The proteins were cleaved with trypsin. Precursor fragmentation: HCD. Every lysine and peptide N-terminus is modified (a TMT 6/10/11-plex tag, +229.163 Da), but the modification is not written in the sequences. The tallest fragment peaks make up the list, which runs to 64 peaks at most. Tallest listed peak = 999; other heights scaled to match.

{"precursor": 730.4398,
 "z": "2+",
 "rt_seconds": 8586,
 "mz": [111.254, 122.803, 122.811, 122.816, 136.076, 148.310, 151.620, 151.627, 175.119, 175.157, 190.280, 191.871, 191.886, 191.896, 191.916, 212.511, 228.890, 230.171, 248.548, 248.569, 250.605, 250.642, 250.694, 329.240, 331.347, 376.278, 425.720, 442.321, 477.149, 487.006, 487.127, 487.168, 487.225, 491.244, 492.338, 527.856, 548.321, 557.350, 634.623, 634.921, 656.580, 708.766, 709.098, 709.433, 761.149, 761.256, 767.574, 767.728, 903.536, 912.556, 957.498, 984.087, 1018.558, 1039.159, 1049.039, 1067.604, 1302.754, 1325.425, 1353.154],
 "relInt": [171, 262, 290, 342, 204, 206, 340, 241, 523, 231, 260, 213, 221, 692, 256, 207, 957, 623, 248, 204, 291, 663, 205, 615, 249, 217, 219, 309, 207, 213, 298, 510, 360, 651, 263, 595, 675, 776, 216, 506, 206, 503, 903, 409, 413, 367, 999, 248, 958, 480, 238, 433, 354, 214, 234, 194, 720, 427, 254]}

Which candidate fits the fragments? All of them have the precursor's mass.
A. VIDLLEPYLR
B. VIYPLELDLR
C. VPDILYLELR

The answer is A, VIDLLEPYLR. Matched b and y ions per candidate: 8 for A, 4 for B and 2 for C.

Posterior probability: 98%
Marked peaks: 136.076 Y immonium | 175.119 y1 | 230.171 intact tag | 329.240 b1 | 442.321 b2 | 548.321 y4 | 557.350 b3 | 903.536 y7 | 912.556 b6 | 1018.558 y8